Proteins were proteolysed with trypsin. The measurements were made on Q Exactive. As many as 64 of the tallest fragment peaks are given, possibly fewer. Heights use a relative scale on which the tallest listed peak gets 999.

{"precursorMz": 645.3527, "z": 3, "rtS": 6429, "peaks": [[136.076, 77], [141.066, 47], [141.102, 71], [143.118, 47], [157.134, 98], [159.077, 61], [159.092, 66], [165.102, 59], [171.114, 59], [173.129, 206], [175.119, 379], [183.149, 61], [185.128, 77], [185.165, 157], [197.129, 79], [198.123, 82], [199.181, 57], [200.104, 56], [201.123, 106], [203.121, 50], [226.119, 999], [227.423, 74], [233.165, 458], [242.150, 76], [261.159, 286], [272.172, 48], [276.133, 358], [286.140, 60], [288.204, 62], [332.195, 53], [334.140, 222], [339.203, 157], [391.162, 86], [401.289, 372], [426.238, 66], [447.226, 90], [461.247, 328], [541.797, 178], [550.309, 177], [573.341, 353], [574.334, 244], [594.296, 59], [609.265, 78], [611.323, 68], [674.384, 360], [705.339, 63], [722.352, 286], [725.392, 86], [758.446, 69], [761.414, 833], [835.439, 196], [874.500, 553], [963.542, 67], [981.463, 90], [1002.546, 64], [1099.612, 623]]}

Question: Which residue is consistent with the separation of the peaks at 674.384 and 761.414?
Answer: Taking the difference yields 87.030, in agreement with serine (S), residue mass 87.032.

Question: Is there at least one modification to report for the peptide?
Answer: Nope.

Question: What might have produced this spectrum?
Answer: LFADFQIPQISTGDILR
Match confidence: very high
Close rivals: none

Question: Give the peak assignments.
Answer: internal TG-18 141.066 | internal TG 159.077 | internal IS-28 173.129 | y1 175.119 | internal PQ-28 198.123 | internal IS 201.123 | internal PQ 226.119 | a2 233.165 | internal QI 242.150 | b2 261.159 | internal FQ 276.133 | internal GDI 286.140 | y2 288.204 | b3 332.195 | internal FAD 334.140 | internal QIP 339.203 | internal DFQ 391.162 | y3 401.289 | internal PQIS 426.238 | b4 447.226 | y10-17^2 541.797 | y10^2 550.309 | y5 573.341 | b5 594.296 | y6 674.384 | b6 722.352 | y7 761.414 | b7 835.439 | y8 874.500 | y9 1002.546 | y10 1099.612